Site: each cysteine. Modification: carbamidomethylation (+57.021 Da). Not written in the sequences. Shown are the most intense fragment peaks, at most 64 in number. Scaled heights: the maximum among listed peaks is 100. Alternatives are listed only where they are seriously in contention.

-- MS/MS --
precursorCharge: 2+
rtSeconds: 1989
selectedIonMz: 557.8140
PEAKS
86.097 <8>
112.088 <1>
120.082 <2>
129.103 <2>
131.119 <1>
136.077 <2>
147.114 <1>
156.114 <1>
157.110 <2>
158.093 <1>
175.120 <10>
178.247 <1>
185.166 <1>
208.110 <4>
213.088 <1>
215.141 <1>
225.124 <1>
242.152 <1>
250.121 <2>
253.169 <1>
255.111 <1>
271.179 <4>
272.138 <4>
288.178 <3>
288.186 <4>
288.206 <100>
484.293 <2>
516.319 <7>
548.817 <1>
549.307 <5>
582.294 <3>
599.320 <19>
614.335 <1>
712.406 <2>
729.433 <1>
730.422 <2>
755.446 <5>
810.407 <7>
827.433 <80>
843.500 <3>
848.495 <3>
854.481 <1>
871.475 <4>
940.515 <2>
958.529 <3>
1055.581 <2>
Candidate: RDIVDLDIR, 99%
Modified residues: none; Calculated monoisotopic mass: 1113.6142 Da; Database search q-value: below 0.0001; Observed mass: 1113.613 Da; Order not fixed by the main ion series: none
Peak assignments: 175.12 y1 +R, 288.21 y2 +I, 516.32 y4 +LD, 730.42 y6 +VD, 843.50 y7 +I, 958.53 y8 +D, 272.14 b2 +RD, 484.29 b4 +IV, 599.32 b5 +D, 712.41 b6 +L, 827.43 b7 +D, 940.52 b8 +I, 157.11 y1-18, 158.09 y1-17, 271.18 y2-17, 255.11 b2-17, 582.29 b5-17, 810.41 b7-17, 548.82 p-18(2+), 549.31 p-17(2+), 86.10 Imm-L/I, 112.09 Imm-R-17

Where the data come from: The sample derives from Prevotella intermedia ATCC 25611 = DSM 20706. Sample details: strain: ATCC 25611. Proteolysis: trypsin. The mass spectrometer used for acquisition was Orbitrap Fusion Lumos.